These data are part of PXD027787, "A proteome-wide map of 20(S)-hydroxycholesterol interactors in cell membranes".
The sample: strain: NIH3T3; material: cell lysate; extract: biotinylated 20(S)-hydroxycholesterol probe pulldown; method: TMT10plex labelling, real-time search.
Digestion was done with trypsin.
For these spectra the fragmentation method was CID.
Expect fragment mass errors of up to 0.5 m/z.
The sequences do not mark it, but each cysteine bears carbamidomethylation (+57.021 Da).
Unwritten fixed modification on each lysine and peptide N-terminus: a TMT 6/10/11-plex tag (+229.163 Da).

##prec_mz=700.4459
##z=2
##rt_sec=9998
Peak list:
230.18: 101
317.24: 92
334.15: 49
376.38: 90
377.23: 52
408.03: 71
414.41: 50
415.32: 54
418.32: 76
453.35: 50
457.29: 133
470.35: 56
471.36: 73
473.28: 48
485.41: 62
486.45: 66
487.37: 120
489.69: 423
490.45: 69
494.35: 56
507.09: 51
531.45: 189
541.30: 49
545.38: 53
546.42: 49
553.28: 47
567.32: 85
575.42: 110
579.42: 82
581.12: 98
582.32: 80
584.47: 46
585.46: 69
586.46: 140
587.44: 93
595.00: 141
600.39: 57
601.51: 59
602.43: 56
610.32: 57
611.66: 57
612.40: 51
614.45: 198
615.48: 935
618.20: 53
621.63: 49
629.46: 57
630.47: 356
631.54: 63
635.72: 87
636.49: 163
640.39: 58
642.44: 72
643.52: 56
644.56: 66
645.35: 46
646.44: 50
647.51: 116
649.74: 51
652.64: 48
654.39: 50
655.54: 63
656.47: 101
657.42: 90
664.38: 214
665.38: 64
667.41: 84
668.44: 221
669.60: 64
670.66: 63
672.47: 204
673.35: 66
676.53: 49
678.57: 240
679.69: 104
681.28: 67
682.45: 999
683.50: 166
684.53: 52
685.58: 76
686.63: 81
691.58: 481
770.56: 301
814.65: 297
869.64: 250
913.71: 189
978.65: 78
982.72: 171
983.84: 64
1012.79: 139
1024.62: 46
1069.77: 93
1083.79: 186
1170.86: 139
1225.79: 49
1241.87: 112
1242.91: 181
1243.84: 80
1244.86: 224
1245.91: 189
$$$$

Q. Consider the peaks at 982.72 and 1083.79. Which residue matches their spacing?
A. The gap comes to 101.07. The residue that fits is threonine (T), residue mass 101.05.

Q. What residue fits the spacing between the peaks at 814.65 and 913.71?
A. Gap of 99.06 observed, consistent with residue mass 99.07 for valine (V).

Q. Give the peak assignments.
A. 317.24 (b1), 418.32 (b2), 470.35 (y5-NH3), 487.37 (y5), 531.45 (b3), 586.46 (y6), 612.40 (b4-H2O), 630.47 (b4), 631.54 (b4 iso1), 691.58 (prec-H2O(2+)), 770.56 (y8), 814.65 (b6), 869.64 (y9), 913.71 (b7), 982.72 (y10), 983.84 (y10 iso1), 1012.79 (b8), 1069.77 (b9), 1083.79 (y11), 1225.79 (b11)

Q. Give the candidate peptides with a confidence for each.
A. STLVAIVVGVGR
Confidence: near certain

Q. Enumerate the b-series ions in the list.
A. b1, b2, b3, b4, b6, b7, b8, b9 and b11.

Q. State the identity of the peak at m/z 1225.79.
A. The m/z 1225.79 peak is b11, meaning the first 11 residues (STLVAIVVGVG), charge 1+.

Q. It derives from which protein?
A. Peptidyl-prolyl cis-trans isomerase FKBP10 (Fkbp10, Q61576), residues 85 to 96.